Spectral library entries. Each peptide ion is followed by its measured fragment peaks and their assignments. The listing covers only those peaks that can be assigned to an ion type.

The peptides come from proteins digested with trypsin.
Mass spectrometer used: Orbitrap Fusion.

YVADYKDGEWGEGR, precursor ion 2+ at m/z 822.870
[691.799,100%] (y12^2); [905.367,99%] (y8); [235.142,81%] (a2); [790.344,69%] (y7); [263.137,60%] (b2); [1033.461,53%] (y9); [1382.583,49%] (y12); [598.767,42%] (y10^2); [1196.524,38%] (y10); [136.075,36%] (imm(Y));
[604.281,34%] (y5); [232.138,34%] (y2); [656.280,32%] (y11^2); [449.201,30%] (b4); [418.202,25%] (y4); [1311.546,23%] (y11); [813.860,22%] (parent-H2O^2); [741.335,21%] (y13^2); [855.389,18%] (b7); [584.266,15%] (a5);
[1041.443,11%] (b9); [292.164,11%] (int. YK); [517.234,11%] (y9^2); [612.271,10%] (b5); [682.788,8%] (y12-H2O^2); [350.132,8%] (int. ADY); [334.176,8%] (b3)
How sure: high, 99%

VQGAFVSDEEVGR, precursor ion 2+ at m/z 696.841
[1165.544,100%] (y11); [791.351,69%] (y7); [1037.487,48%] (y9); [890.419,43%] (y8); [228.133,42%] (b2); [285.155,30%] (b3); [211.107,20%] (b2-NH3); [589.292,14%] (y5); [1108.526,13%] (y10); [704.320,13%] (y6);
[356.192,12%] (b4); [638.302,9%] (y12-H2O^2); [486.234,8%] (b5-NH3); [375.201,7%] (int. GAFV); [175.118,7%] (y1); [503.262,7%] (b5); [460.249,6%] (y4); [257.123,6%] (int. QGA); [276.132,6%] (int. GAF); [200.138,6%] (a2);
[328.196,6%] (a4); [232.140,5%] (y2); [186.086,4%] (int. QG)
How sure: high, 99%

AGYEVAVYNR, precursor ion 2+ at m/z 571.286
[622.330,100%] (y5); [721.398,62%] (y6); [136.075,61%] (imm(Y)); [850.439,34%] (y7); [551.293,32%] (y4); [452.225,30%] (y3); [421.171,19%] (b4); [292.128,17%] (b3); [293.113,17%] (int. YE); [393.177,9%] (a4);
[350.134,8%] (int. GYE); [492.244,7%] (a5); [193.097,6%] (int. GY-CO); [392.181,6%] (int. YEV); [520.240,6%] (b5); [289.161,6%] (y2); [175.118,6%] (y1); [265.118,6%] (int. YE-CO); [591.277,5%] (b6); [832.429,4%] (y7-H2O);
[221.091,4%] (int. GY); [435.198,3%] (y3-NH3); [449.203,3%] (int. GYEV); [403.162,3%] (b4-H2O); [129.066,3%] (b2); [562.282,3%] (parent-H2O^2)
How sure: high, 99%